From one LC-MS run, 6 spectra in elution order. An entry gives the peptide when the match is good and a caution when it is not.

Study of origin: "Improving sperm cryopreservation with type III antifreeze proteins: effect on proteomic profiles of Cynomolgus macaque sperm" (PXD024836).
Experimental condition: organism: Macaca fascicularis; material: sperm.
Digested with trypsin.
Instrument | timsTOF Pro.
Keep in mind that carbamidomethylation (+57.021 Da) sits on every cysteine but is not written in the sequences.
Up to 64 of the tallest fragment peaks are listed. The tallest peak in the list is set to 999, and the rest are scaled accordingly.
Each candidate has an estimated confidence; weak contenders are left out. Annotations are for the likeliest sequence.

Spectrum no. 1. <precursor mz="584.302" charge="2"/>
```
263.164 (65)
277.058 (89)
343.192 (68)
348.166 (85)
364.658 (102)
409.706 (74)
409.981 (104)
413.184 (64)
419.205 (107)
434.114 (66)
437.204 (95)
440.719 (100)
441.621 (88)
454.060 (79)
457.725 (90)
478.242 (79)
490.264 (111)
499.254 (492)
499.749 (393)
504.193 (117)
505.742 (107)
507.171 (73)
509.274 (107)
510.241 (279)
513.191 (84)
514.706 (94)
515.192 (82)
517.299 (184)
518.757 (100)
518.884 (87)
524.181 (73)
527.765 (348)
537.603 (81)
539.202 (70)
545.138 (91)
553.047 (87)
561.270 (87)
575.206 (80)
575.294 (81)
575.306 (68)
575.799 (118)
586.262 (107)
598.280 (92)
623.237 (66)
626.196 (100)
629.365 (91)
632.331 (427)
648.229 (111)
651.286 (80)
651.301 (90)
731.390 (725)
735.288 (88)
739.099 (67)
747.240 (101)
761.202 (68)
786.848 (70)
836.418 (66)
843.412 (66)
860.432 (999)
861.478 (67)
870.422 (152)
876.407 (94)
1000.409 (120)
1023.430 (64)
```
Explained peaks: y5 = 517.299, y6 = 632.331, y7 = 731.390, y8 = 860.432, y9++ = 499.254, y10++ = 527.765, b4 = 437.204, b6 = 651.301, y8-NH3 = 843.412, y10-H2O++ = 518.757, b4-H2O = 419.205, b9-H2O = 876.407, prec-H2O++ = 575.306, prec-NH3++ = 575.799, int. GSVV = 343.192
Proposed sequence: IGHEVDGSVVR
Chance of being right: 99%
Molecular formula: C49H82N16O17
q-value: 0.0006
Order not shown by the fragments: G7-R11

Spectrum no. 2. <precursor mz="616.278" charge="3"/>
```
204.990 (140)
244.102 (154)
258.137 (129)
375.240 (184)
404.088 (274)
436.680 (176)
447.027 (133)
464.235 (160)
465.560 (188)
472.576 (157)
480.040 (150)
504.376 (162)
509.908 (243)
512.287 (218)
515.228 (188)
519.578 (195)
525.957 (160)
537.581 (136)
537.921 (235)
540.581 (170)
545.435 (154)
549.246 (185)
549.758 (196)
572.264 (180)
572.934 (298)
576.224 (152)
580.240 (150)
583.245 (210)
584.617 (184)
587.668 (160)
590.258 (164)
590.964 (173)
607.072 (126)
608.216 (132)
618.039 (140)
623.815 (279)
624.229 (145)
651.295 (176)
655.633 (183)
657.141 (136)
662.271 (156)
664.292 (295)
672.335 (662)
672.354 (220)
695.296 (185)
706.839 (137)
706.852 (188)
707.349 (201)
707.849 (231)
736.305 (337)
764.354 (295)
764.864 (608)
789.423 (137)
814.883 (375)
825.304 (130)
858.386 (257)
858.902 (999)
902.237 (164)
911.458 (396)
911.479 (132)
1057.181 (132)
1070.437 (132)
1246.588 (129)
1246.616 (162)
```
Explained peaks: y3 = 375.240, y4 = 512.287, y8 = 911.479, y11 = 1246.616, y11++ = 623.815, y12++ = 672.335, y13++ = 706.852, y14++ = 764.354, y14+++ = 509.908, y15++ = 814.883, y16++ = 858.386, y13++ M+1 = 707.349, y13++ M+2 = 707.849
Proposed sequence: MSTDS(-18.01)PPTHGQDVHVTR
Chance of being right: 85%
Competing matches: another sequence or form [15%]
Molecular formula: C76H119N25O27S
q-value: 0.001
Order not shown by the fragments: P7-H9, G10-V13, V15-R17

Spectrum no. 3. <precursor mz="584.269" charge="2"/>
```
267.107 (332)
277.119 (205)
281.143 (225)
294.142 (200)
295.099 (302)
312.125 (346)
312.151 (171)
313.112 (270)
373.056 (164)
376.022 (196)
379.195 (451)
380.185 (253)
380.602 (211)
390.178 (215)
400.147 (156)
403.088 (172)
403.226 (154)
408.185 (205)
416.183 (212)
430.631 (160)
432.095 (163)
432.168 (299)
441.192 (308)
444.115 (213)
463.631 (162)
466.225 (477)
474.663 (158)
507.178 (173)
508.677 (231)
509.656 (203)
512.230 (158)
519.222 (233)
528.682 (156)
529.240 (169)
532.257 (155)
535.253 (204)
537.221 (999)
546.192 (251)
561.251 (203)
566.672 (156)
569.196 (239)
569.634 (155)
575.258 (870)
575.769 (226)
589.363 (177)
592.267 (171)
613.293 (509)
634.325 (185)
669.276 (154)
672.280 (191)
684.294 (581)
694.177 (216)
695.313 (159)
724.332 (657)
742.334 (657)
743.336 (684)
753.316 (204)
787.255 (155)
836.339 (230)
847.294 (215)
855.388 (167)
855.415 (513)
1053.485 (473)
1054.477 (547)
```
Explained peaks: y3 = 379.195, y4 = 466.225, y5 = 613.293, y6 = 742.334, y7 = 855.415, b3 = 313.112, y9-NH3 = 1053.485, b3-H2O = 295.099, b4-H2O = 408.185, b5-H2O = 537.221, b6-H2O = 684.294, prec-H2O++ = 575.258
Proposed sequence: N(-17.03)QSLEFSTMK
Chance of being right: 55%
Competing matches: NQ(-17.03)SLEFSTMK [15%]; another sequence or form [30%]
The peaks do not settle the modification site.

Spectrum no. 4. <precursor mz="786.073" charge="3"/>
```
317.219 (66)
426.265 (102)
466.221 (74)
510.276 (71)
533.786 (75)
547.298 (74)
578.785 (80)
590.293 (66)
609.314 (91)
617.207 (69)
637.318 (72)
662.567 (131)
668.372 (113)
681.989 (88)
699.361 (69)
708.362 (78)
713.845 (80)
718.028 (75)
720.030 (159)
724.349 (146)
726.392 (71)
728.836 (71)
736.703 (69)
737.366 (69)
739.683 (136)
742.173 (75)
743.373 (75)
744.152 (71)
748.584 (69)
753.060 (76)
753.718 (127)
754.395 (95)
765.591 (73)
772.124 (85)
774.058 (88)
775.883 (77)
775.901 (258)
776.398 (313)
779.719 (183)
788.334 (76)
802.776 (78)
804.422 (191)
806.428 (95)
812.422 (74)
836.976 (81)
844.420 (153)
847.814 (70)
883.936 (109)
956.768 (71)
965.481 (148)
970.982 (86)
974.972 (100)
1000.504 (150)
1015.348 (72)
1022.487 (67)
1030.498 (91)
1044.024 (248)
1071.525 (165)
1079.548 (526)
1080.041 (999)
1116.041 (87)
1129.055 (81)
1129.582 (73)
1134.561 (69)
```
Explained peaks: y7 = 806.428, y16++ = 883.936, y17++ = 965.481, b4 = 426.265, b6 = 726.392, b9++ = 533.786, b18++ = 974.972, prec-H2O+++ = 779.719
Proposed sequence: LALQYHPDKNPGNTQAAEIFK selected as M+1
Chance of being right: 55%
Competing matches: another sequence or form [45%]

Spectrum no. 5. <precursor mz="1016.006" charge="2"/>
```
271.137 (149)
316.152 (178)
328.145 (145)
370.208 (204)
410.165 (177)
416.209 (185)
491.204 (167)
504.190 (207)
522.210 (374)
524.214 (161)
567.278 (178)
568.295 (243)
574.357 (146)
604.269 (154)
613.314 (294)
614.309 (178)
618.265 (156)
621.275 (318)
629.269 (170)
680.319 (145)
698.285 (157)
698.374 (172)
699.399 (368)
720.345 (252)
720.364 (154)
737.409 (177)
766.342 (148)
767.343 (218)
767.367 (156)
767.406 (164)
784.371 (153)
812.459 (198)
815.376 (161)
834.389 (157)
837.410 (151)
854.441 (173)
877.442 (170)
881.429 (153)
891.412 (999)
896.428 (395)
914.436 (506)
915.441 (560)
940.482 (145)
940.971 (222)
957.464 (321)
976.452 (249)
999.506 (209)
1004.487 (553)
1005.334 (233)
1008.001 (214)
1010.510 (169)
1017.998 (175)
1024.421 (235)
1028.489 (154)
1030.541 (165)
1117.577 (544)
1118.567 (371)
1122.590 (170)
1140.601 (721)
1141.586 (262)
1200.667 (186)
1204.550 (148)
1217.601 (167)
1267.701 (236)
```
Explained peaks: y5 = 522.210, y6 = 621.275, y7 = 720.345, y8 = 834.389, y9 = 891.412, y10 = 1004.487, y11 = 1117.577, b6 = 613.314, b8 = 815.376, b9 = 914.436, b11 = 1140.601, b9-H2O = 896.428, b11-H2O = 1122.590, int. GNV = 271.137, int. PET = 328.145, int. GNVV = 370.208, int. PETVDS = 629.269, b9 M+1 = 915.441
Proposed sequence: VSPETVDSVIIGNVVQSSSN
Chance of being right: 90%
Molecular formula: C85H143N23O34
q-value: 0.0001
Order not shown by the fragments: V1-V6, D7-S8, Q16-N20

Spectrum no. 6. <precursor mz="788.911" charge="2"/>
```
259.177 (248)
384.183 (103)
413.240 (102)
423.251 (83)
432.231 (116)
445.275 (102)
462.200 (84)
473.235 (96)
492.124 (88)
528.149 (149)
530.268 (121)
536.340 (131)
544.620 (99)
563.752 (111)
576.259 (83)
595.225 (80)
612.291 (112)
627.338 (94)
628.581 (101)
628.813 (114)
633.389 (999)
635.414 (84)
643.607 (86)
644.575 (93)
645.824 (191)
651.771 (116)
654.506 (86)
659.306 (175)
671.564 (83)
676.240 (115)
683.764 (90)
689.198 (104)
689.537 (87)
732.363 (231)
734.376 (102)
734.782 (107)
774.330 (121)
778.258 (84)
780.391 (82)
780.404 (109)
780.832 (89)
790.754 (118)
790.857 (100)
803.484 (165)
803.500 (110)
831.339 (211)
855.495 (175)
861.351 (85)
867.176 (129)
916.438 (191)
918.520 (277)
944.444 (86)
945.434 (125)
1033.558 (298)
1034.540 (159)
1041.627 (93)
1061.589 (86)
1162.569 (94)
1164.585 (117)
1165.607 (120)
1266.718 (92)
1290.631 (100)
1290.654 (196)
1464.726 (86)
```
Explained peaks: y4 = 536.340, y5 = 633.389, y7 = 803.500, y8 = 918.520, y9 = 1033.558, y11 = 1290.654, y11++ = 645.824, b5 = 659.306, b6 = 774.330, b7 = 831.339, b8 = 944.444, a2 = 259.177, a8 = 916.438, prec-NH3++ = 780.404
Proposed sequence: (+26.02)-LFQEDDGIPLYLK
Chance of being right: 80%
Competing matches: another sequence or form [20%]